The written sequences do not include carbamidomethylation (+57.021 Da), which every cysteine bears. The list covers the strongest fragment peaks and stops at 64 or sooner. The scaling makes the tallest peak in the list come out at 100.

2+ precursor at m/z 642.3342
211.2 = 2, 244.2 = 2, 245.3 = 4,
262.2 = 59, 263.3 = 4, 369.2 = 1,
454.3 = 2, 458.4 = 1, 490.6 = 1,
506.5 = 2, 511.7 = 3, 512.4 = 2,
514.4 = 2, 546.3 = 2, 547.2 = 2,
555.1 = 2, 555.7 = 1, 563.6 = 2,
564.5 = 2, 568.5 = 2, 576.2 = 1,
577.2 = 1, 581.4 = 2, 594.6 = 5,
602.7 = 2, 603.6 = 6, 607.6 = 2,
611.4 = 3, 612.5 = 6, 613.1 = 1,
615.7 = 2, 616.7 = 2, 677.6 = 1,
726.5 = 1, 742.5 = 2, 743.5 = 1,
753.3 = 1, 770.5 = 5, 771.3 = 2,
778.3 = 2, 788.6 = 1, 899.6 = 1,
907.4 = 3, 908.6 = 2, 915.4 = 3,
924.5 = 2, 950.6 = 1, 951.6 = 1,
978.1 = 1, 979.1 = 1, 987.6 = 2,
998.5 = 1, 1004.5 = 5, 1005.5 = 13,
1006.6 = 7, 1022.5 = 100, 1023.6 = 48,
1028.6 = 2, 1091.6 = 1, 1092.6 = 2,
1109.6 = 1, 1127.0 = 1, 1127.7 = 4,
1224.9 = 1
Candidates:
#1 RVLHTYHDSR	0.99
Formula: C55H86N20O16
Monoisotopic mass: 1282.6531 Da
Matched intensity: 74%
Protein match: Septin-6 (SEPTIN6, Q14141)
Measured neutral mass: 1282.654 Da
Fragment annotation:
ion	m/z
y2-H2O	244.2
y2-NH3	245.3
y2	262.2
y9++	564.5
b6	770.5
b6 13C	771.3
b7	907.4
b7 13C	908.6
y7	915.4
b8-H2O	1004.5
b8-NH3	1005.5
b8-NH3 13C	1006.6
b8	1022.5
b8 13C	1023.6
y8	1028.6
y9	1127.7

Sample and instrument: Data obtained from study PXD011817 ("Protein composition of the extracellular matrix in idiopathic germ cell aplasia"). Derived from Homo sapiens. The protease used was trypsin. Instrument: LTQ Orbitrap. Fragment masses are of low resolution, good to about 0.5 m/z.